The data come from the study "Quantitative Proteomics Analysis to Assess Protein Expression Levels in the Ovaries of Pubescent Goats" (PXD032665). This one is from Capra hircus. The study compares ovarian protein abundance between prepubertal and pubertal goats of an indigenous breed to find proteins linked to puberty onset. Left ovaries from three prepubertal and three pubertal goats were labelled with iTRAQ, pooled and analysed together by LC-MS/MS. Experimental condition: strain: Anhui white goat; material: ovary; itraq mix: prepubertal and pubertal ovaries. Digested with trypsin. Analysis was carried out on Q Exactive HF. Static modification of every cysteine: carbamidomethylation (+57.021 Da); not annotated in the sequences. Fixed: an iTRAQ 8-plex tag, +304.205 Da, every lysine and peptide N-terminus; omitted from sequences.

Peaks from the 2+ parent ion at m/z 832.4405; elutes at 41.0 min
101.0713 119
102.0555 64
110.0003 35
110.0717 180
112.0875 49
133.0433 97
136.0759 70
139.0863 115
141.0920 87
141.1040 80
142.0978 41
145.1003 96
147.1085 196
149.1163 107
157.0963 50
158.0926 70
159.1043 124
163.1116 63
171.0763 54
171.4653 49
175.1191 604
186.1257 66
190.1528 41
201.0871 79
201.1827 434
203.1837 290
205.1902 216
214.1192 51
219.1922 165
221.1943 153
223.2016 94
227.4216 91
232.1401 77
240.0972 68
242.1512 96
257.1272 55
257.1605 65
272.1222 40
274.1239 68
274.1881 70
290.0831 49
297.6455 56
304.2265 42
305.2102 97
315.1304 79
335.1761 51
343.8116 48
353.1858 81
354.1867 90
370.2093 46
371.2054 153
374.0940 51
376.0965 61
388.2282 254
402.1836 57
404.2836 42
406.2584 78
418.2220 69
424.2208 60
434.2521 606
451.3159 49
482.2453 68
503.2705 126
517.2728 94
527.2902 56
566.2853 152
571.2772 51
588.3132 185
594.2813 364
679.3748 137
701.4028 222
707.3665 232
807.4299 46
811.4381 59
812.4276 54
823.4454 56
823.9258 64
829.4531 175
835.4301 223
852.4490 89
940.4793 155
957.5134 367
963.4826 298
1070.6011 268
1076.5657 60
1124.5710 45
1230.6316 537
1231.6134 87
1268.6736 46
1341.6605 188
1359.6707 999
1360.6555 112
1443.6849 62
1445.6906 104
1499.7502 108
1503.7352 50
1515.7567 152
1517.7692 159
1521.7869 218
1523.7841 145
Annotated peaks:
- y1, 175.1191
- y2, 274.1881
- y3, 388.2282
- y4, 517.2728
- y5, 588.3132
- y6, 701.4028
- y7, 829.4531
- y8, 957.5134
- y9, 1070.6011
- y10, 1230.6316
- b1, 434.2521
- b2, 594.2813
- b3, 707.3665
- b4, 835.4301
- b5, 963.4826
- b6, 1076.5657
- y1-NH3, 158.0926
- y2-NH3, 257.1605
- y3-NH3, 371.2054
- y5-NH3, 571.2772
- y7-H2O, 811.4381
- y7-NH3, 812.4276
- y8-NH3, 940.4793
- y9-NH3^2, 527.2902
- a1, 406.2584
- a2, 566.2853
- a3, 679.3748
- a4, 807.4299
- precursor-H2O^2, 823.4454
- precursor-NH3^2, 823.9258
- internal NV-CO, 186.1257
- internal AE, 201.0871
- internal NV, 214.1192
- internal IQ, 242.1512
- internal CI, 274.1239
- internal AEN, 315.1304
- internal IQQ, 370.2093
- internal CIQ, 402.1836
- imm(Q), 101.0713
- imm(E), 102.0555
- imm(R-NH3), 112.0875
- imm(C(cam)), 133.0433
- cleaved tag, 305.2102
Best match: ECIQQLAENVR [0.99]
PTMs: only the fixed ones; Elemental formula: C62[13C]7H118N21[15N]O23S; Precursor mass error: -0.1 ppm; Intensity explained: 51%; Protein: serine C-palmitoyltransferase (SPTLC2, A0A452FLI5); Observed mass: 1662.866 Da